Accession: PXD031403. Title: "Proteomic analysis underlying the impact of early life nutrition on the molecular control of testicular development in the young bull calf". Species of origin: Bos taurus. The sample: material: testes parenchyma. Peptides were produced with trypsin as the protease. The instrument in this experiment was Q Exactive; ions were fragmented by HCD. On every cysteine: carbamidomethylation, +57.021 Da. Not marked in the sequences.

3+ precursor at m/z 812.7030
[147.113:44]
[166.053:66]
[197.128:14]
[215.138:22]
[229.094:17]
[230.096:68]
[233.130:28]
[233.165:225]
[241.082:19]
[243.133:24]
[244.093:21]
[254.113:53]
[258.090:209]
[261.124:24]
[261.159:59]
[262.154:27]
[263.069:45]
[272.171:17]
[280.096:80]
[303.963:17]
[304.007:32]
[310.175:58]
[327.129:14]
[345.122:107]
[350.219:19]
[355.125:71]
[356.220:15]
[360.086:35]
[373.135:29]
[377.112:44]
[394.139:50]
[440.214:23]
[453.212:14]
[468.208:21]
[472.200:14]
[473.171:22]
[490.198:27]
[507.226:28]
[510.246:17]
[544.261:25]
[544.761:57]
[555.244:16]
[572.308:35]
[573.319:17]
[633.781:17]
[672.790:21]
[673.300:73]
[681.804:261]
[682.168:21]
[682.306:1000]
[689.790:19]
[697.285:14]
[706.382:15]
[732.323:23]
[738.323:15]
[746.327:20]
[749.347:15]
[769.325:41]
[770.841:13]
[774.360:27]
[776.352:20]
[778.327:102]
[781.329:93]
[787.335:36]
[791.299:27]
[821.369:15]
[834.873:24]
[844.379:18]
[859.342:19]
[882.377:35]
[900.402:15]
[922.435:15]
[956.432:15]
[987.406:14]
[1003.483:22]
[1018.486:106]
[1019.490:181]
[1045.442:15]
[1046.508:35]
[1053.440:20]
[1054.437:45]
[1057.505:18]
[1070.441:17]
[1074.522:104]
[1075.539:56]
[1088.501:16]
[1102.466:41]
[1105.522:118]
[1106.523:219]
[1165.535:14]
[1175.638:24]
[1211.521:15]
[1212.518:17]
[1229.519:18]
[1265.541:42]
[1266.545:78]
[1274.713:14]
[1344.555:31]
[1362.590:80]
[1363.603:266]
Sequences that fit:
* ELRDFDLGGAPYGYTPFCDSR (confidence 99%)
PTMs: only the fixed ones
Chemical formula: C108H154N28O35S
Monoisotopic mass: 2435.0852 Da
Precursor error: +0.8 ppm
Cleavages seen: 10 of 20
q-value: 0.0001
Protein match: UDP-glucose ceramide glucosyltransferase-like 1 (UGGT2, A0AAA9RVW3)
Location: 1345-1365
Species: Bos taurus
Neutral mass: 2435.087 Da
Fragment assignments: a2 at 215.138; b2 at 243.133; y2 at 262.154; y11-H2O^2+ at 672.790; y11^2+ at 681.804; b6 at 776.352; y6 at 781.329; y7 at 882.377; b9 at 1003.483; y8 at 1045.442; b10-NH3 at 1057.505; b10 at 1074.522; y19-H2O^2+ at 1088.501; y9 at 1102.466; y10 at 1265.541; y11-H2O at 1344.555; y11 at 1362.590